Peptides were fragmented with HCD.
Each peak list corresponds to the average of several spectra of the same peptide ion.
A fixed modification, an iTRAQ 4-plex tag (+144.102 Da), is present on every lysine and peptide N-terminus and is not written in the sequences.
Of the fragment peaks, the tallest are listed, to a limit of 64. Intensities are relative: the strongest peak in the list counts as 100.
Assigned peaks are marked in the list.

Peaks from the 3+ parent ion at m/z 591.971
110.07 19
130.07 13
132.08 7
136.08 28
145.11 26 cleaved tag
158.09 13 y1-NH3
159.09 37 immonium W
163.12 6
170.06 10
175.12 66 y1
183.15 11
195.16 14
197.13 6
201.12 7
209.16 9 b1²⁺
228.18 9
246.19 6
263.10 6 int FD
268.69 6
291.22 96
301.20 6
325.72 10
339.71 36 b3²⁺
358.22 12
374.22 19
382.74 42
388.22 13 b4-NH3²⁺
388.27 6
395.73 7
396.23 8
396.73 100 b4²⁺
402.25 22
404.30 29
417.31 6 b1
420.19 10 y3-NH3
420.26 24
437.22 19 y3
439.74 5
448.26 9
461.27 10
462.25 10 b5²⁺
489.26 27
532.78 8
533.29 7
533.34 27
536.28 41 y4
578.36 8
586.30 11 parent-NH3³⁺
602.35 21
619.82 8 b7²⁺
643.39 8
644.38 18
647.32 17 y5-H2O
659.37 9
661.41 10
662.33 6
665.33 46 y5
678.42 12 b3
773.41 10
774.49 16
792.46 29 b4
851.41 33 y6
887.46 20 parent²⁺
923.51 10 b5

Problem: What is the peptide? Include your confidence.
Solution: KFNNMWEVFDR
Probability correct: 99%